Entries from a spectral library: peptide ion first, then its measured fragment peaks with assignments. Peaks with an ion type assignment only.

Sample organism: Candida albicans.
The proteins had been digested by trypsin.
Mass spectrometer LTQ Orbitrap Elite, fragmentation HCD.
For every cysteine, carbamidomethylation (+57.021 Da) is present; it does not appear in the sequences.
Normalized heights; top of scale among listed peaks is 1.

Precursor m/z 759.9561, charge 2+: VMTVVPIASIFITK
104.05 ... 0.180 immonium M
120.08 ... 0.445 immonium F
129.10 ... 0.230 y1-H2O
130.09 ... 0.103 y1-NH3
147.11 ... 0.171 y1
173.13 ... 0.352 internal-TV-CO
183.11 ... 0.088 internal-TV-H2O
183.15 ... 0.285 internal-PI-CO
199.15 ... 0.152 internal-VV
201.12 ... 0.473 internal-TV
203.12 ... 0.537 a2
211.15 ... 0.199 internal-PI
215.09 ... 0.154 internal-MT-H2O
215.14 ... 0.717 internal-IT
231.12 ... 0.526 b2
233.10 ... 0.097 internal-MT
248.16 ... 0.122 y2
254.15 ... 0.085 internal-IAS-H2O
272.16 ... 0.081 internal-IAS
282.18 ... 0.263 internal-PIA
300.19 ... 0.243 internal-TVV
314.15 ... 0.931 b3-H2O
332.17 ... 0.604 b3
369.22 ... 0.213 internal-PIAS
403.24 ... 0.151 a4
413.22 ... 0.596 b4-H2O
431.24 ... 0.287 b4
482.30 ... 0.125 internal-PIASI
495.31 ... 0.120 y9 2+
508.32 ... 0.261 y4
629.37 ... 0.291 internal-PIASIF
708.44 ... 0.107 y6
779.47 ... 0.139 y7
989.61 ... 1.000 y9
1088.68 ... 0.169 y10
1288.80 ... 0.083 y12
Confidence in the match: near certain

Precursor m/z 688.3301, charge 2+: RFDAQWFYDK
101.07 ... 0.127 immonium Q
120.08 ... 1.000 immonium F
129.10 ... 0.835 y1-H2O
130.09 ... 0.462 y1-NH3
136.08 ... 0.815 immonium Y
147.11 ... 0.719 y1
159.09 ... 0.570 immonium W
244.13 ... 0.148 y2-H2O
262.14 ... 0.629 y2
279.10 ... 0.057 internal-YD
419.21 ... 0.232 b3
425.21 ... 0.340 y3
490.24 ... 0.089 b4
572.27 ... 0.136 y4
590.31 ... 0.076 a5
601.27 ... 0.070 b5-NH3
618.30 ... 0.526 b5
679.82 ... 0.066 prec-NH3 2+
776.39 ... 0.283 a6
804.38 ... 0.530 b6
923.46 ... 0.309 a7
951.45 ... 0.353 b7
1086.52 ... 0.198 a8
1114.52 ... 0.124 b8
1219.56 ... 0.059 y9
1229.54 ... 0.214 b9
Confidence in the match: near certain